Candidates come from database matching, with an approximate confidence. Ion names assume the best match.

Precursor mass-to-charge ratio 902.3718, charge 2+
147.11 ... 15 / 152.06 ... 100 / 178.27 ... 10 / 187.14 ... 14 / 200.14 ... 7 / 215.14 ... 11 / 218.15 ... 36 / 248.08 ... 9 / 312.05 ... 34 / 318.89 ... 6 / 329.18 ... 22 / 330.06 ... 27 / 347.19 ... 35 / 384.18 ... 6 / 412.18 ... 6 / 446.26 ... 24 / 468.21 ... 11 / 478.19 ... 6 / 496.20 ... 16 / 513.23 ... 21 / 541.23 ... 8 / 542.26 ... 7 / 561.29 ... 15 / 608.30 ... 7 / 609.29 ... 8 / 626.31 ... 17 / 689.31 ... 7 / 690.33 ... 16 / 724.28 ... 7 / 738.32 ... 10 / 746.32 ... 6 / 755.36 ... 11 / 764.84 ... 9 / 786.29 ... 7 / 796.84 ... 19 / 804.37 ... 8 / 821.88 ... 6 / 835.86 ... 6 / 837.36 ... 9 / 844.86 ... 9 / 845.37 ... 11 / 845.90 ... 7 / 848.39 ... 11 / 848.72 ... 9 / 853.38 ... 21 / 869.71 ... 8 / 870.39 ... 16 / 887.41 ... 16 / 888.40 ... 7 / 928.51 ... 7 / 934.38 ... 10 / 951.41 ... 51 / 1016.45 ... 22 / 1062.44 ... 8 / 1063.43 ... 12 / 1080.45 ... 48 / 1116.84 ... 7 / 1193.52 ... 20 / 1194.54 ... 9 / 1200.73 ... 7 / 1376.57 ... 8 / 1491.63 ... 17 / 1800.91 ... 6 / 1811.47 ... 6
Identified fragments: 147.11 is y1 | 218.15 is y2 | 347.19 is y3 | 446.26 is y4 | 561.29 is y5 | 690.33 is y6 | 837.36 is y7 | 951.41 is y8 | 1080.45 is y9 | 1193.52 is y10 | 215.14 is b2 | 724.28 is b6 | 200.14 is y2-H2O | 329.18 is y3-H2O | 887.41 is y8-CH4SO | 934.38 is y8-NH3 | 1016.45 is y9-CH4SO | 1062.44 is y9-H2O | 1063.43 is y9-NH3 | 1491.63 is y13-H3PO4 | 786.29 is y13-H2O++ | 796.84 is y14-H3PO4++ | 513.23 is b5-H3PO4 | 626.31 is b6-H3PO4 | 755.36 is b7-H3PO4 | 187.14 is a2 | 853.38 is precursor-H3PO4++ | 1194.54 is y10 M+1
Putative peptide: ITDS(ph)NLENM(ox)EDVEAK, almost certain, 99%
Mods: phosphorylation on S4 and oxidation on M9
Calculated mass: 1802.7281 Da
Precursor error: +0.5 ppm
Explained intensity: 54%

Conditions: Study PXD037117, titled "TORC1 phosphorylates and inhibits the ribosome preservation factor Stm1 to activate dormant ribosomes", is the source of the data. Species in the dataset: Saccharomyces cerevisiae and Homo sapiens. The sample: extract: phosphopeptides (Fe(III)-IMAC enrichment). Source instrument: Orbitrap Fusion Lumos.